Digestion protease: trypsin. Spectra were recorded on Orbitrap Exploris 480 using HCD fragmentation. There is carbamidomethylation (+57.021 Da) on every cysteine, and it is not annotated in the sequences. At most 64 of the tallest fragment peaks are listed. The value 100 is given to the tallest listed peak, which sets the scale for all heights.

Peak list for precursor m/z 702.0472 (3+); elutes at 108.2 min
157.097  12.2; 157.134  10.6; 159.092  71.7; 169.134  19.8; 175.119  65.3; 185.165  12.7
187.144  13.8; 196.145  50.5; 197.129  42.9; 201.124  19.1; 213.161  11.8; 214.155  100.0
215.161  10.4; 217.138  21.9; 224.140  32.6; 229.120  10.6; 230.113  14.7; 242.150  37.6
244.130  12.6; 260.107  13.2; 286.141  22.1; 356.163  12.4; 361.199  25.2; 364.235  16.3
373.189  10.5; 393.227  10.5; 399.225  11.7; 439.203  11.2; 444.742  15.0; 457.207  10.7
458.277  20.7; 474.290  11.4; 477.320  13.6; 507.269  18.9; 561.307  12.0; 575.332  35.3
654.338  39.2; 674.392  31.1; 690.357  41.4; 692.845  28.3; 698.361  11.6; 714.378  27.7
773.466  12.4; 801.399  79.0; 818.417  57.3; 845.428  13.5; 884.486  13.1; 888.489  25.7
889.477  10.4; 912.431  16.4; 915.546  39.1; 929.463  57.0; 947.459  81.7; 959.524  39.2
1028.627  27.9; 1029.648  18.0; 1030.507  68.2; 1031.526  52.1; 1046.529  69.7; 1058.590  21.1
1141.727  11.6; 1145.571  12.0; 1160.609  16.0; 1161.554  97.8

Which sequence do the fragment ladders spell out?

The precursor ion (m/z 702.0472, charge 3+) has a neutral mass of 2103.120 Da.

y ions, from the C-terminus, starting at water plus a proton (19.018):
y1 175.119: +156.101 = R
y2 361.199: +186.080 = W
y3 474.290: +113.091 = L/I
y4 575.332: +101.042 = T
y5 690.357: +115.025 = D
y6 818.417: +128.060 = Q
y7 947.459: +129.042 = E
y8 1046.529: +99.070 = V
Beyond the last y ion, up to the whole peptide (MH+): 1057.60 = a stretch that the mass alone does not identify

b series, N-terminal residue first, counted from a proton (1.007):
b(n) 561.307: +560.300 = a stretch that the mass alone does not identify
b(n) 674.392: +113.085 = L/I
b(n) 773.466: +99.074 = V
b(n) 888.489: +115.023 = D
b(n) 959.524: +71.035 = A
b(n) 1058.590: +99.066 = V

What the steps support is <560.300>LVDAVVEQDTLWR; they leave the rest open. Each L may be isoleucine.

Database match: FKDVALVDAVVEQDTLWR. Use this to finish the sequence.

560.300 Da is FKDVA, whose residues add up to 560.296.
The whole peptide comes to 2103.100 Da, against 2103.120 measured.

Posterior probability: 90%
Explained peaks: 175.119: y1 | 361.199: y2 | 474.290: y3 | 575.332: y4 | 690.357: y5 | 818.417: y6 | 947.459: y7 | 1046.529: y8 | 561.307: b5 | 674.392: b6 | 773.466: b7 | 888.489: b8 | 444.742: b8²⁺ | 959.524: b9 | 1058.590: b10 | 801.399: y6-NH3 | 373.189: b3-H2O | 185.165: internal LV-CO | 201.124: internal VE-CO | 213.161: internal LV | 229.120: internal VE | 244.130: internal KD | 286.141: internal DVA | 399.225: internal DVAL | 159.092: imm(W)
Likely interfering peptide: QIMTQFFNFAR (2+, m/z 701.85): 242.150: b2 | 393.227: y3 | 507.269: y4 | 654.338: y5 | 929.463: y7 | 1030.507: y8 | 1161.554: y9